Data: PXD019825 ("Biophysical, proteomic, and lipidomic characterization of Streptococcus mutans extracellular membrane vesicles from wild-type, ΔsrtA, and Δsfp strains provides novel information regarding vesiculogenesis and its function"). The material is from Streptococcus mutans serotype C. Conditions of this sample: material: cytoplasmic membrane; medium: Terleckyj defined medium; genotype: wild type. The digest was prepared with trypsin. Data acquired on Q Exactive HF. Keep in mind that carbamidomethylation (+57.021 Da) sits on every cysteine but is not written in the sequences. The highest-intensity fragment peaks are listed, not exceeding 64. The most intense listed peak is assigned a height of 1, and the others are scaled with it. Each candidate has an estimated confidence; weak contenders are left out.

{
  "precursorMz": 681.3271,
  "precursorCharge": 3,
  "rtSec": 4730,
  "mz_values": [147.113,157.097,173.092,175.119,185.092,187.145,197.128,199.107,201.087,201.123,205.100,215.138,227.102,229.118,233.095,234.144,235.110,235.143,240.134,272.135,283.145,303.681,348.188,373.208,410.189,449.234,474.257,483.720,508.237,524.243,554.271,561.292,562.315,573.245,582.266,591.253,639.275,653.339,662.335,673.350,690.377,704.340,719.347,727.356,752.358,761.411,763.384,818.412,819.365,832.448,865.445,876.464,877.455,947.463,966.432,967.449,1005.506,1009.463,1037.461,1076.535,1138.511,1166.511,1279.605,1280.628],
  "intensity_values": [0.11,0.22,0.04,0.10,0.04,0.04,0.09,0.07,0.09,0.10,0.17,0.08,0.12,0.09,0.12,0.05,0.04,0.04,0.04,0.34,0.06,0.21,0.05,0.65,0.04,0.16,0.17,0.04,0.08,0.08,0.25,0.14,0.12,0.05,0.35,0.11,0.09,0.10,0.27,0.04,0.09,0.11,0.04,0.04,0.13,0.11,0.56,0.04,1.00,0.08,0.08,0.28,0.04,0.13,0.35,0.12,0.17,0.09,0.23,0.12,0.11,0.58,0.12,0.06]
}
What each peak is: y1 = 147.113, internal-AE-28 = 173.092, internal-IT-28 = 187.145, internal-IT-18 = 197.128, internal-TP = 199.107, internal-AE = 201.087, internal-SL = 201.123, internal-MT-28 = 205.100, internal-IT = 215.138, internal-PE = 227.102, y4-17^2 = 229.118, internal-MT = 233.095, b2 = 272.135, y3 = 373.208, b7^2 = 410.189, y4 = 474.257, b8^2 = 483.720, y5 = 561.292, b5-18 = 573.245, b5 = 591.253, y6 = 662.335, b6 = 704.340, y7 = 763.384, b7 = 819.365, y8 = 876.464, b8 = 966.432, y9 = 1005.506, b9 = 1037.461, y10 = 1076.535, a10 = 1138.511, b10 = 1166.511, b11 = 1279.605
Best hit: RN[Deamidated]MTSLDFAEITTSTPEK 98%
Modified residues: deamidation on N2
Molecular formula: C86H140N22O33S
Monoisotopic mass: 2040.9674 Da
Precursor mass error: -3.9 ppm
Backbone bonds with an ion: 13 of 17
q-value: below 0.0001
Source protein: Large ribosomal subunit protein uL2 (rplB, A0AAX1K108)
Residues: 14-31
Measured neutral mass: 2040.959 Da